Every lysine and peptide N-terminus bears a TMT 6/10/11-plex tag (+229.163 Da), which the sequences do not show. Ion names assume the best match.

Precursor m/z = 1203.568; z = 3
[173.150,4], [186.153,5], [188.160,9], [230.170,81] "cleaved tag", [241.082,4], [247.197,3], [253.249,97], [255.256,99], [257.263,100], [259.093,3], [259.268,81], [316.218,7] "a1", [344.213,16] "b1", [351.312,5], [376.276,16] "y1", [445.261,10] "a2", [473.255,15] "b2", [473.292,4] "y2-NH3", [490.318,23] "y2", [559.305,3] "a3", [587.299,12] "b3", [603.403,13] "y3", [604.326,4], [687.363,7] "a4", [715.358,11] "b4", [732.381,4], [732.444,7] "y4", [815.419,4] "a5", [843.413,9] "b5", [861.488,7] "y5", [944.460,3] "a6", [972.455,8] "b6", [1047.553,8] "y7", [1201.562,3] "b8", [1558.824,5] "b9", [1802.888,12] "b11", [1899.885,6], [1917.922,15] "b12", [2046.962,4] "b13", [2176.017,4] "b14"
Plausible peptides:
1. NENQQEQTKEDDEEEEQGEEEINK	99%
Calculated monoisotopic mass: 3607.6854 Da
Bonds covered: 18 of 23
Species: Pisum sativum
Neutral mass: 3607.682 Da
Order not shown by the fragments: Q7-T8, E10-D11, E15-Q17, G18-E19

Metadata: Taxonomy: Lathyrus oleraceus subsp. oleraceus. Sample conditions: material: seed protein isolate. Protease for the digest: trypsin. The instrument was Q Exactive.